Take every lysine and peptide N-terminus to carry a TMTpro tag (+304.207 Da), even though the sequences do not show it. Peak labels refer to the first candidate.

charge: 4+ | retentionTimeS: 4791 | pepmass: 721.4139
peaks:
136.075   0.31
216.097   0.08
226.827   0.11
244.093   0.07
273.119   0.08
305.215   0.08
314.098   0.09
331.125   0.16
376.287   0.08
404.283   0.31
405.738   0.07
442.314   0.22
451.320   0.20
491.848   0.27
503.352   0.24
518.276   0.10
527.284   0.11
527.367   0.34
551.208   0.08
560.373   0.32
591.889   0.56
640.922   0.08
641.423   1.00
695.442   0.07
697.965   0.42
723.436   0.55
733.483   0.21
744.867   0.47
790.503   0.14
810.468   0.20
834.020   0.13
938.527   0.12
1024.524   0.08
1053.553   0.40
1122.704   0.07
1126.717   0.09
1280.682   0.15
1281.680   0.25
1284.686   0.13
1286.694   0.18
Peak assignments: 451.320 y1+ +K, 442.314 y2++ +K, 491.848 y3++ +V, 527.367 y4++ +A, 591.889 y5++ +E, 641.423 y6++ +V, 697.965 y7++ +I, 733.483 y8++ +A, 790.503 y9++ +N, 834.020 y10++ +S, 404.283 b1+ +V, 503.352 b2+ +V, 560.373 b3+ +G, 723.436 b4+ +Y, 810.468 b5+ +S, 938.527 b6+ +Q, 1053.553 b7+ +D, 376.287 a1+, 695.442 a4+, 216.097 SQ internal, 244.093 QD internal, 273.119 SNA internal, 331.125 SQD internal, 136.075 Y immonium, 305.215 tag ion
Putative IDs:
#1 VVGYSQDYSNAIVEAVKK 99%
Modifications: only the fixed ones
Precursor error: -3.7 ppm
Share of listed intensity explained: 76%
Bond coverage: 17 of 17
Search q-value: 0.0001
Observed mass: 2881.626 Da
Order not shown by the fragments: none

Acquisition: Proteins were subjected to digestion with trypsin. MS used: Orbitrap Fusion Lumos.